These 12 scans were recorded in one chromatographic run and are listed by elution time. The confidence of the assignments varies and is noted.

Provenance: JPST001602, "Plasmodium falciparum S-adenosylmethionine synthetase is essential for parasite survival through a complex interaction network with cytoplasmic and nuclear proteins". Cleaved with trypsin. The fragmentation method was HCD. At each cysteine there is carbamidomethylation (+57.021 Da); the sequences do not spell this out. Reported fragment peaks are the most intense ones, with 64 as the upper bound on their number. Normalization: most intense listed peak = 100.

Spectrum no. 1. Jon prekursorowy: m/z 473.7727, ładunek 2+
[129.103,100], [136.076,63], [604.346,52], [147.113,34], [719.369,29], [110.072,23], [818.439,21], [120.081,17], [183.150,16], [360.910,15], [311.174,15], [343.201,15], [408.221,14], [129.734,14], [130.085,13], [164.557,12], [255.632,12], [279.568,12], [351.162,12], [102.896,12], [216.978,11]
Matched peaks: 147.113: y1 +K; 719.369: y6; 818.439: y7 +V; 129.103: y1-H2O; 130.085: y1-NH3
Putative peptide: KVENNSKK
ID confidence: 75%
Other contenders: KVDKQNSK, 10%; something else, 15%
Another sequence also explains some of the peaks.

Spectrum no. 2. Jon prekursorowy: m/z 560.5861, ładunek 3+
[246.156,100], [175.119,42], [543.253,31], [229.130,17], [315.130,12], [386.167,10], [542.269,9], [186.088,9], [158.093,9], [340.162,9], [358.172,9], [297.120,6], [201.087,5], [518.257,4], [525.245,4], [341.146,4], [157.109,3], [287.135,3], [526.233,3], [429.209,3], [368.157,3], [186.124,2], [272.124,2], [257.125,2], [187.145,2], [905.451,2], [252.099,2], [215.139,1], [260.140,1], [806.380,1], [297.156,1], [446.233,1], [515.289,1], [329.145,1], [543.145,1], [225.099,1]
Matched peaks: none
Putative peptide: no reliable match

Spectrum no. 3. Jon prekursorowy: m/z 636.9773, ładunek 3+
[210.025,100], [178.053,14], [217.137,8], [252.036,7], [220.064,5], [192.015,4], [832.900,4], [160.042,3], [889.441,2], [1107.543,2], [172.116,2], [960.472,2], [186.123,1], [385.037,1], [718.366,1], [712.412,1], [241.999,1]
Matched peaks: 889.441: y7; 960.472: y8 +A; 1107.543: y9 +F; 718.366: y12^2+ +AEK; 832.900: y14^2+ +ND; 217.137: a2
Putative peptide: MINDAEKFADEDKNLR
ID confidence: 90%

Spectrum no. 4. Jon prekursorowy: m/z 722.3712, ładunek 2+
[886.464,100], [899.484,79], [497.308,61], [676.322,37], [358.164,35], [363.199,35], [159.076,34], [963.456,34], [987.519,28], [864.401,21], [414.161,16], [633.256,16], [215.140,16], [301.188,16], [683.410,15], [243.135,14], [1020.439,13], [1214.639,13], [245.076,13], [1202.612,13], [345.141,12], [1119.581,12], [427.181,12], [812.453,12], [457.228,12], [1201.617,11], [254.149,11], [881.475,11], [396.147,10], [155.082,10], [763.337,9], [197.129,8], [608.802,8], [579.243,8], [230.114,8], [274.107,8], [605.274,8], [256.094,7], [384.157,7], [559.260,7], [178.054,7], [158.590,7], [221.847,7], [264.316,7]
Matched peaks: 301.188: y3 +GPK; 497.308: y5 +PV; 683.410: y7 +SV; 812.453: y8 +E; 899.484: y9 +S; 159.076: b2 +SA; 230.114: b3 +A; 345.141: b4 +D; 881.475: y9-H2O; 414.161: b5-H2O; 254.149: internal PVG
Putative peptide: SAADSISESVPVGPK
ID confidence: 99%

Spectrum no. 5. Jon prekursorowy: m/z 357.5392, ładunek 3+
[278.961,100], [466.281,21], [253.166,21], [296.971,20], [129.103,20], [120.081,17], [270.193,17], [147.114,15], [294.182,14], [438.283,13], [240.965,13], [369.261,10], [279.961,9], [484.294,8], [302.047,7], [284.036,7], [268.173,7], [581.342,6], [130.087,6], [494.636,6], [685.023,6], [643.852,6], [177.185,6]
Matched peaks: none
Putative peptide: no confident match

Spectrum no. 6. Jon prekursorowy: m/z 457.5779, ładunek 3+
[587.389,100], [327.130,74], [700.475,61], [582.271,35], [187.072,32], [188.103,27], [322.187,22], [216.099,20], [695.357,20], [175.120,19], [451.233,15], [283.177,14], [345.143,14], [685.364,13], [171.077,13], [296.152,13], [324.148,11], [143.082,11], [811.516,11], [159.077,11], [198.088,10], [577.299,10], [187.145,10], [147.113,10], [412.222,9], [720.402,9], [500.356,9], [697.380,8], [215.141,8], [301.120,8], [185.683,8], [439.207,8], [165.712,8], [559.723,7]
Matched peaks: 175.120: y1 +R; 322.187: y2 +F; 451.233: y3 +E; 582.271: y4 +M; 695.357: y5 +L; 577.299: b5
Putative peptide: YKEGVVLMEFR
ID confidence: 99%

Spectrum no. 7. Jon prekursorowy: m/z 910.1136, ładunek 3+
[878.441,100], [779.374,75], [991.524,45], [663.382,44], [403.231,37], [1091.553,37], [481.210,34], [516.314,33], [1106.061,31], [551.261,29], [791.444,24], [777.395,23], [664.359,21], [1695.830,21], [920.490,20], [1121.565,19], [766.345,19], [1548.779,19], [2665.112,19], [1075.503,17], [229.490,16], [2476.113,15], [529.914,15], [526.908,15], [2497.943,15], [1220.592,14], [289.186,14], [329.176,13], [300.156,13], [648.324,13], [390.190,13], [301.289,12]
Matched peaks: none
Putative peptide: unassigned

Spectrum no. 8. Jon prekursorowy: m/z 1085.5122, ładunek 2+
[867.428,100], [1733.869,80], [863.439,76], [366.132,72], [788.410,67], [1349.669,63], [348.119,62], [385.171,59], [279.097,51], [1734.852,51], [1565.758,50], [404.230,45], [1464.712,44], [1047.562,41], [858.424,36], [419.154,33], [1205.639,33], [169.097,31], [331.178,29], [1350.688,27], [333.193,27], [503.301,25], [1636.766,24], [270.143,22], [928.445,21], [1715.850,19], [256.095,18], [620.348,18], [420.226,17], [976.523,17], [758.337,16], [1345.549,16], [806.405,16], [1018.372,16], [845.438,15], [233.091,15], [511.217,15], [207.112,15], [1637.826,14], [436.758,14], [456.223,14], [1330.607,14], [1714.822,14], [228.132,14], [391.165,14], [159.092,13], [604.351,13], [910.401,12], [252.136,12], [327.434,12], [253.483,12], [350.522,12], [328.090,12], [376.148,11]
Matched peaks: none
Putative peptide: unidentified

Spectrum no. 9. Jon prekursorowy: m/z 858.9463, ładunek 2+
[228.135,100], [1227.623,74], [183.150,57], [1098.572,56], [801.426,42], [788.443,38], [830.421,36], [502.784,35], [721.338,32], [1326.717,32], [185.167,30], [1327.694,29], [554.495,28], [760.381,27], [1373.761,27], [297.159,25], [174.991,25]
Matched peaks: 788.443: y7; 1098.572: y9 +FY; 1227.623: y10 +E; 1326.717: y11 +V; 830.421: y14^2+ +VAY; 228.135: b3 +GVA
Putative peptide: GVAYVEFYTQEAVIK
ID confidence: 90%

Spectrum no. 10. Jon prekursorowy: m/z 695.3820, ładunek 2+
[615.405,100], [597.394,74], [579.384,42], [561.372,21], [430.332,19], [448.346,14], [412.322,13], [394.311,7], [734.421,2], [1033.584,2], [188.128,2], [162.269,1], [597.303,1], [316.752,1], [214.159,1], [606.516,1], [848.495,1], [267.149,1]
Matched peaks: none
Putative peptide: no reliable match

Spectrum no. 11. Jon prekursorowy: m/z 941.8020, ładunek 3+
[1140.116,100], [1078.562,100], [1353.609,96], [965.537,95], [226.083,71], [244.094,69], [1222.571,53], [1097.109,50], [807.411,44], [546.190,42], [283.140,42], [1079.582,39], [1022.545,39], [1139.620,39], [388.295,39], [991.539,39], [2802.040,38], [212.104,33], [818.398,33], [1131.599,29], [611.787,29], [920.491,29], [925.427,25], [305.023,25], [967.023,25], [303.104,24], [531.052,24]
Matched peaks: 388.295: y3 +KLK; 965.537: y17^2+; 1022.545: y18^2+ +N; 1139.620: y20^2+ +SF; 303.104: b2 +[Acetyl]-ME; 546.190: b4 +NE; 1140.116: y20^2+ isotope
Putative peptide: [Acetyl]-MENESFNPLSLLDKNQAFDAEKLK
ID confidence: 60%
Other contenders: something else, 40%

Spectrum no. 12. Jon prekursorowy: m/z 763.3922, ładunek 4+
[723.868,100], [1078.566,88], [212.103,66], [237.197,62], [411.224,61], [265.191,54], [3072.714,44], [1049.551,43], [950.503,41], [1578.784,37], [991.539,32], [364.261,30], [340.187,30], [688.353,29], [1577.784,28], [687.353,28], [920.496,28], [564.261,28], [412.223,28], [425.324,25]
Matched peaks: none
Putative peptide: unidentified